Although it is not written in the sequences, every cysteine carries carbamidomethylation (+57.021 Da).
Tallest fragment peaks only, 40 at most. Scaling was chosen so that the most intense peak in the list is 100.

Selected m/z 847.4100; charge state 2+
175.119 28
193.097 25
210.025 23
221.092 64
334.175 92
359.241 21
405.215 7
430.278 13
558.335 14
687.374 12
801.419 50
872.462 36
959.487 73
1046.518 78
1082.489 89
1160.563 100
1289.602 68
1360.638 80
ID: GYIAENSSANEQAALR
Match probability: 99%
Close rivals: none found
Modifications: none; Formula: C70H112N22O27; Precursor error: -0.8 ppm; Backbone bonds with an ion: 13 of 15; From protein: Methyl-accepting chemotaxis protein McpS (mcpS, Q88E10); Protein positions: 188-203; Neutral mass: 1692.805 Da
What each peak is:
ion	m/z
y1	175.119
a2	193.097
b2	221.092
b3	334.175
y3	359.241
b4	405.215
y4	430.278
y5	558.335
y6	687.374
y7	801.419
y8	872.462
y9	959.487
y10	1046.518
y11	1160.563
y12	1289.602
y13	1360.638

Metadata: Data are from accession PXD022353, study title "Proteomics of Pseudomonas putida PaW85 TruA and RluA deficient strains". The sample is from Pseudomonas putida KT2440. The protein sample was treated with trypsin for digestion. The mass spectrometer was LTQ Orbitrap XL.